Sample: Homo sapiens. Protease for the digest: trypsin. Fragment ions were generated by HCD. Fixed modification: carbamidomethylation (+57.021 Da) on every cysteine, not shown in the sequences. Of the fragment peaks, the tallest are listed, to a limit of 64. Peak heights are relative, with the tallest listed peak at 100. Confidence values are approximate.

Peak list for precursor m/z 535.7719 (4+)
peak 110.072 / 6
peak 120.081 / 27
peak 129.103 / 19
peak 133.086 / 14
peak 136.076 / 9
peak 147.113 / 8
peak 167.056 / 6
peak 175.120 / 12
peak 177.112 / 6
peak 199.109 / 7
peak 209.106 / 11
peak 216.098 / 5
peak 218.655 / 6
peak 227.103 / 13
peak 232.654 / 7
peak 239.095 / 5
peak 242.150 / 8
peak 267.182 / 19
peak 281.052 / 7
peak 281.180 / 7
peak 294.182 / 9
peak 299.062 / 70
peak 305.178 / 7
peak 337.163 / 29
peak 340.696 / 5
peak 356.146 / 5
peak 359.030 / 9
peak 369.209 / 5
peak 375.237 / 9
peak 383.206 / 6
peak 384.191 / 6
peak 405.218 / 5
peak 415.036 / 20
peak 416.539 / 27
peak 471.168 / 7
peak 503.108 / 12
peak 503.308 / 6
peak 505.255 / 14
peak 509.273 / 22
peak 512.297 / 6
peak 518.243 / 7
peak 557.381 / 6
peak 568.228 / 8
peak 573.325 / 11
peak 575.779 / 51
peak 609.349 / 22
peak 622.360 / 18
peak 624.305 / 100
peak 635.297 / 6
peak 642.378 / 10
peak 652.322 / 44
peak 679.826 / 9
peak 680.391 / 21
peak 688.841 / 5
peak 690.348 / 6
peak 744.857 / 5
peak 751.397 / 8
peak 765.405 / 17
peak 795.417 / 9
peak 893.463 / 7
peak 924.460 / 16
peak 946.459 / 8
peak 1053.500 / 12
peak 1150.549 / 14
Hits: {"AHQPAFLQPPEEDAPHSLR": "near certain, 99%"}
Molecular formula: C95H142N28O29
Theoretical neutral mass: 2139.0498 Da
Bond coverage: 16 of 18
Protein's organism: Homo sapiens
Measured neutral mass: 2139.058 Da
Residues whose order the peaks leave open: P4-A5, S17-L18
Fragment annotation:
624.305 y11++
575.779 y10++
652.322 b6
337.163 b3
416.539 y11+++
120.081 immonium F
609.349 y5
680.391 y6
765.405 b7
924.460 y8
505.255 b5
1150.549 y10
227.103 int. PE
1053.500 y9
175.120 y1
209.106 b2
795.417 y7
375.237 y3
679.826 y12-NH3++
242.150 int. LQ
568.228 int. PPEED
199.109 int. PE-CO
893.463 b8
518.243 y9-H2O++
305.178 y5++
384.191 y10+++
512.297 y4
110.072 immonium H
635.297 b6-NH3
383.206 b7++
690.348 y18+++
356.146 int. PEE
340.696 y6++